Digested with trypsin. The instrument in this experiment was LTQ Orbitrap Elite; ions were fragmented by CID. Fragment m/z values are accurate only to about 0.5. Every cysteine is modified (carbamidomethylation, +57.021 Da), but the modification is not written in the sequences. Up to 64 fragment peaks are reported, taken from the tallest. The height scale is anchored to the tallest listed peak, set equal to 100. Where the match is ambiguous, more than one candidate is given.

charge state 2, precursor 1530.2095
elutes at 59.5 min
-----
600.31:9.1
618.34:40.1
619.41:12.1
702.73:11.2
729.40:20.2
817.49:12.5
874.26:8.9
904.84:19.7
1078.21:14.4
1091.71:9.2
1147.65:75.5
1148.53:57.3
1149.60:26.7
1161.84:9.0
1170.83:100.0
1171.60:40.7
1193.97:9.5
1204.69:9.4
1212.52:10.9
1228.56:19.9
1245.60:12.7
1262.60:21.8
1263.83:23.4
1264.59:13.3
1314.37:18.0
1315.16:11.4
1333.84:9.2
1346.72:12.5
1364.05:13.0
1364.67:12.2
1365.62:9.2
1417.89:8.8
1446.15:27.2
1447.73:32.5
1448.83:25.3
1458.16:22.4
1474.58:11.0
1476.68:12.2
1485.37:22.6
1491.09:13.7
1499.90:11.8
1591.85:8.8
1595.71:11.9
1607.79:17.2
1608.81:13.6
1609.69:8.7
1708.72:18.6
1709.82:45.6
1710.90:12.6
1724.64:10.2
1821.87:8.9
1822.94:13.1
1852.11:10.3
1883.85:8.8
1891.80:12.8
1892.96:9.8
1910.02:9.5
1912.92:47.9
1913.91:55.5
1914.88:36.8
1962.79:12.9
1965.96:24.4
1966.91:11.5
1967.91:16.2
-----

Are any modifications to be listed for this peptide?
Modifications to report: none.

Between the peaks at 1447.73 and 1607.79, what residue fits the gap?
The gap is 160.06, which matches cysteine (C) with carbamidomethylation, residue mass 160.03.

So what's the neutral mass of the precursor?
Subtract 1.00728 from the m/z and multiply the result by 2: 3058.404 Da.

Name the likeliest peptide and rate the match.
* LGYVTADGETSGSITCGKDGWSAQPTCIK (0.99)

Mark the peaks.
600.31 = y_5-H2O; 618.34 = y_5; 619.41 = y_5 iso1; 729.40 = y_6-NH3; 817.49 = y_7; 1147.65 = y_10; 1148.53 = y_10 iso1; 1170.83 = y_22(2+); 1245.60 = y_11-NH3; 1262.60 = y_11; 1263.83 = y_24(2+); 1314.37 = y_25(2+); 1447.73 = y_13; 1448.83 = y_13 iso1; 1607.79 = y_14; 1608.81 = y_14 iso1; 1708.72 = y_15; 1821.87 = y_16; 1912.92 = b_19; 1913.91 = b_19 iso1; 1965.96 = y_18; 1966.91 = y_18 iso1

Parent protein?
Complement factor H (CFH, P08603), residues 479 to 507.

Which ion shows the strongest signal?
The ion observed at m/z 1170.83 is y_22(2+). It represents the last 22 residues (GETSGSITCGKDGWSAQPTCIK), charge 2+.

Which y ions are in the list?
y5, y7, y10, y11, y13, y14, y15, y16, y18, y22, y24 and y25.

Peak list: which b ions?
b19.